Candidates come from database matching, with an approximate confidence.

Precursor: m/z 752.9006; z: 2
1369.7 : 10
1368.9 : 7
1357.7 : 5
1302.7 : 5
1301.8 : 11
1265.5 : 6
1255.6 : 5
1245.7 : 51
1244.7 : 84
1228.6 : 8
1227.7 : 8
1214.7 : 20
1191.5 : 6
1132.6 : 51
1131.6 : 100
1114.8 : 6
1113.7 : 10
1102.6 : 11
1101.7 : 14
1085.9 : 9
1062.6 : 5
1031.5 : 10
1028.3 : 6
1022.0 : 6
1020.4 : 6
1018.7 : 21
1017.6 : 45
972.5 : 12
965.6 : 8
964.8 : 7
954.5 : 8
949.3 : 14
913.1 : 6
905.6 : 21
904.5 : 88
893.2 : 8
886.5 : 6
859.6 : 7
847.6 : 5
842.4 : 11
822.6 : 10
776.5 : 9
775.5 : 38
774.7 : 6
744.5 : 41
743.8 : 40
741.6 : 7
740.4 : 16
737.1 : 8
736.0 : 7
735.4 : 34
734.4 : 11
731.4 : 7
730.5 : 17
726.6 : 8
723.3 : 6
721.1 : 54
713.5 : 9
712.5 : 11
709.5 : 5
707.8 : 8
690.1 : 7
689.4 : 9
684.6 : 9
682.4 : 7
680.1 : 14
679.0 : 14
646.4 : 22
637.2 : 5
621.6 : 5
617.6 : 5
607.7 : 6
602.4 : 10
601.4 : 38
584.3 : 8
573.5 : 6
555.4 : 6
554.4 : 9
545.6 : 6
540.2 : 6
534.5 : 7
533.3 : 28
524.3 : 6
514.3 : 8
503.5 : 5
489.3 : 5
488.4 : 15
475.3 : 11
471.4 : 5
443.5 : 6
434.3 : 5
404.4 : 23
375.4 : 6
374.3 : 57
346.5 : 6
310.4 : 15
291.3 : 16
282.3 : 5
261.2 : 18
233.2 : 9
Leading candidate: M[+15.9949]IINLEELELSGK
Est. probability: 0.99
Mods: oxidation on M1
Calculated mass: 1503.7854 Da
Precursor mass error: +0.8 ppm
Explained intensity: 62%
Backbone bonds with an ion: 10 of 12
Ions assigned:
291.3 y_3
404.4 y_4
533.3 y_5
646.4 y_6
775.5 y_7
904.5 y_8
1017.6 y_9
1131.6 y_10
1244.7 y_11
261.2 b_2
374.3 b_3
488.4 b_4
601.4 b_5
730.5 b_6
859.6 b_7
972.5 b_8
1101.7 b_9
1214.7 b_10
1301.8 b_11
886.5 y_8-H2O
1227.7 y_11-NH3
471.4 b_4-NH3
584.3 b_5-NH3
842.4 b_7-NH3
954.5 b_8-H2O
233.2 a_2
573.5 a_5
743.8 parent-H2O++
375.4 b_3 13C
489.3 b_4 13C
602.4 b_5 13C
731.4 b_6 13C
776.5 y_7 13C
905.6 y_8 13C
1018.7 y_9 13C
1102.6 b_9 13C
1132.6 y_10 13C
1245.7 y_11 13C
1302.7 b_11 13C

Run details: The study covers Bathymodiolus thermophilus and Bathymodiolus azoricus. Experimental condition: material: gill tissue. Digestion protease: trypsin. Fragment masses are of low resolution, good to about 0.5 m/z.